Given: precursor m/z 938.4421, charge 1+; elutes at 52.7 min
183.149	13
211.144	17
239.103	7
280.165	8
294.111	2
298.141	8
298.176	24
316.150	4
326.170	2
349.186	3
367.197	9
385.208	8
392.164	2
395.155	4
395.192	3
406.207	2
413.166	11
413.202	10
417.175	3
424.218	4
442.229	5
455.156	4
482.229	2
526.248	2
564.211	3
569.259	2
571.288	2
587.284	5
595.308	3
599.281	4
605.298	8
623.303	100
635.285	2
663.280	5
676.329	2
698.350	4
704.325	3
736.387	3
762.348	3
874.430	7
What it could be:
1. DSIPLSSGY, 99%
Modifications: none
Monoisotopic mass: 937.4393 Da
Matched intensity: 73%
Bond coverage: 5 of 8
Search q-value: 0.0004
Protein's organism: Homo sapiens
Annotation: 183.149 -> int. IP-28 | 211.144 -> int. IP | 239.103 -> y2 | 280.165 -> int. SIP-18 | 298.176 -> int. SIP | 316.150 -> b3 | 385.208 -> a4 | 395.155 -> y4-18 | 395.192 -> b4-18 | 413.166 -> y4 | 413.202 -> b4 | 442.229 -> int. PLSSG | 526.248 -> y5 | 595.308 -> b6-18 | 605.298 -> y6-18 | 623.303 -> y6 | 736.387 -> y7

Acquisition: In terms of species, the sample is from Homo sapiens. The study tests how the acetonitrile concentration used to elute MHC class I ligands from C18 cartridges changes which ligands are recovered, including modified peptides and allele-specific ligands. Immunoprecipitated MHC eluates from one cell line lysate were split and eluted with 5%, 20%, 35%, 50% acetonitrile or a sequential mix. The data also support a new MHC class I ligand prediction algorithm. Experimental condition: strain: LP-1; material: cell line MHC class I immunopeptides; extract: 20% acetonitrile C18 elution. The workflow contained no protease digestion step. Spectra from Q Exactive, fragmentation method HCD.